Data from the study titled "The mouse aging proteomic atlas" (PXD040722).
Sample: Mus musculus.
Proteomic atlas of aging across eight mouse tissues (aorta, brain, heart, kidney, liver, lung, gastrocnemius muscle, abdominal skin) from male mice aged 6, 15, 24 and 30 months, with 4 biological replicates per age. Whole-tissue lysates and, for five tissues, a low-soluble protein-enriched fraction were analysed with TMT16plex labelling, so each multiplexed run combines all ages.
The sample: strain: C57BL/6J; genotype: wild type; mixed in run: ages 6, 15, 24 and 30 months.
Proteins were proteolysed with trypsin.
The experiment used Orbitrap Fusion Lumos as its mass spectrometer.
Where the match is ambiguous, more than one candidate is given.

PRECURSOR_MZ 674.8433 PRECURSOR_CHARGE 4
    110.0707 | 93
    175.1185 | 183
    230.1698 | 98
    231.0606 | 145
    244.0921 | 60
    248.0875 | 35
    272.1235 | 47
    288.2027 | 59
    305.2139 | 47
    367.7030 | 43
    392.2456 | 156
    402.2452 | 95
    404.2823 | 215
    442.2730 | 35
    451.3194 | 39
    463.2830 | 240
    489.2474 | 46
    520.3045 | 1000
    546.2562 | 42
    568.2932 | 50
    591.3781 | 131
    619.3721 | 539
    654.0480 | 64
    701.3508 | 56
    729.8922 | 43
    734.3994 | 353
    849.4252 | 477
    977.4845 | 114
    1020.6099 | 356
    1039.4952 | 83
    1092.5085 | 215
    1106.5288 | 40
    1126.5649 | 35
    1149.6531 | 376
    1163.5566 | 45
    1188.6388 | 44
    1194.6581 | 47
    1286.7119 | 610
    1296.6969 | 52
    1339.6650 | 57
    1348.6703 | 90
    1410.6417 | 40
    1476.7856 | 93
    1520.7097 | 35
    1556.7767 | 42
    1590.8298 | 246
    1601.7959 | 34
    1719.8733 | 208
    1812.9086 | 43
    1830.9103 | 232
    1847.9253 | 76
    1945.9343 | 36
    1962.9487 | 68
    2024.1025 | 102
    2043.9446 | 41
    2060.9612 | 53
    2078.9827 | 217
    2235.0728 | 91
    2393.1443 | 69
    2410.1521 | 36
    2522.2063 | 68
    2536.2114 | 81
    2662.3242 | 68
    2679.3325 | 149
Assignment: (tmtpro)-SAGVDDQENW(kyn)HEGK(tmtpro)ENIR (0.90)
Calculated monoisotopic mass: 2695.3447 Da
Error: -0.2 ppm
Bonds covered: 15 of 17
Protein: Cytosol aminopeptidase (Lap3, Q9CPY7)
Residues: 105-122
Taxon: Mus musculus
Measured neutral mass: 2695.344 Da
Order not fixed by the main ion series: G13-E15
What each peak is:
immonium H 110.07
y1 175.12
internal-DD 231.06
internal-DQ 244.09
internal-GVD 272.12
y2 288.20
whole tag 305.21
b1 392.25
y3 402.25
b2 463.28
b3 520.30
a4 591.38
b4 619.37
y9-H2O++ 729.89
b5 734.40
b6 849.43
b7 977.48
y6 1020.61
y14++ 1039.50
b8 1106.53
y7 1149.65
y8 1286.71
p++ 1348.67
b10 1410.64
y9 1476.79
y10 1590.83
y11 1719.87
y12-NH3 1830.91
y12 1847.93
y13-NH3 1945.93
y13 1962.95
y14-NH3 2060.96